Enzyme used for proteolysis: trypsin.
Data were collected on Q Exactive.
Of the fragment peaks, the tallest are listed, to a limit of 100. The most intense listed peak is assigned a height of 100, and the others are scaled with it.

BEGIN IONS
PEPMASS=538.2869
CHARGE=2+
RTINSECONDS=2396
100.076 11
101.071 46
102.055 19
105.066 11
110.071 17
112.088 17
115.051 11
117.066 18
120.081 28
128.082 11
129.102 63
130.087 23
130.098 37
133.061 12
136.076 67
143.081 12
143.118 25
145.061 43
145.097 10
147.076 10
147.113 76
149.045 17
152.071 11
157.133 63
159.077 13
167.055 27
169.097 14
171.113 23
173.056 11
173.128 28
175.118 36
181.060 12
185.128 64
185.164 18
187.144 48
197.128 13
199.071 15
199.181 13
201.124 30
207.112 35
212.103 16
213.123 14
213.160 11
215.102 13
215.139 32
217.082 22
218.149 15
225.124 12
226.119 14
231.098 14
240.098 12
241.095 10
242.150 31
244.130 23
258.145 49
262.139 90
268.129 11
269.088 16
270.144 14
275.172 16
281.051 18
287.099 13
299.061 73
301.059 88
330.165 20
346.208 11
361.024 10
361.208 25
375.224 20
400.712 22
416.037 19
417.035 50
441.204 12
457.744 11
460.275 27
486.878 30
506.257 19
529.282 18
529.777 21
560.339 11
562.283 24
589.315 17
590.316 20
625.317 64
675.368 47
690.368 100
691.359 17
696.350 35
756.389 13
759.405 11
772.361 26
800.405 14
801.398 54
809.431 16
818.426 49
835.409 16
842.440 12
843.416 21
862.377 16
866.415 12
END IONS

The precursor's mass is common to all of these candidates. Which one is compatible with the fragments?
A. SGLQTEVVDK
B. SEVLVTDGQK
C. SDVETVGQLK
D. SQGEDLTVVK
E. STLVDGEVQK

A.

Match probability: 99%
Fragment matches:
  147.113 y1
  262.139 y2
  361.208 y3
  460.275 y4
  589.315 y5
  690.368 y6
  818.426 y7
  145.061 b2
  258.145 b3
  129.102 y1-H2O
  130.087 y1-NH3
  244.130 y2-H2O
  800.405 y7-H2O
  801.398 y7-NH3
  400.712 y7-H2O^2+
  457.744 y8-NH3^2+
  117.066 a2
  529.282 p-H2O^2+
  529.777 p-NH3^2+
  330.165 int TEV
  101.071 imm. Q
  102.055 imm. E